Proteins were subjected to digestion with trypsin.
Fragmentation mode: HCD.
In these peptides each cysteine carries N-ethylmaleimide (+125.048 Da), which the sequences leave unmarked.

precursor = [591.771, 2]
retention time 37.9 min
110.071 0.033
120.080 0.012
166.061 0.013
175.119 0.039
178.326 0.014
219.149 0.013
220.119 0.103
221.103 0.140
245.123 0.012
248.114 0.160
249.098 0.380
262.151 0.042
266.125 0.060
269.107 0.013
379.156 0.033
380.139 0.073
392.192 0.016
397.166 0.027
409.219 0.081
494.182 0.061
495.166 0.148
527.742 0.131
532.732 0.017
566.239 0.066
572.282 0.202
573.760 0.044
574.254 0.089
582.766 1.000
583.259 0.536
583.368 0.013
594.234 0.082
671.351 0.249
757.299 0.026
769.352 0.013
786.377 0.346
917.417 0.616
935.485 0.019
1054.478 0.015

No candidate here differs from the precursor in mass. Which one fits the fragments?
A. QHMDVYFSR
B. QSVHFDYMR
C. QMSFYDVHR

QHMDVYFSR, option A.

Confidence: 0.99
Peak assignments: prec-18^2 (582.766); y7 (917.417); prec-17^2 (583.259); b2-17 (249.098); y6 (786.377); y5 (671.351); y4 (572.282); b2-18 (248.114); b4-17 (495.166); y8^2 (527.742); b5-17 (594.234); y3 (409.219); b3-17 (380.139); b4-18 (494.182); b2 (266.125); y2 (262.151); y1 (175.119); H immonium (110.071); b3-18 (379.156); b3 (397.166); b6-17 (757.299); y3-17 (392.192); y8 (1054.478); y6-17 (769.352); int HM (269.107); y2-17 (245.123); F immonium (120.080)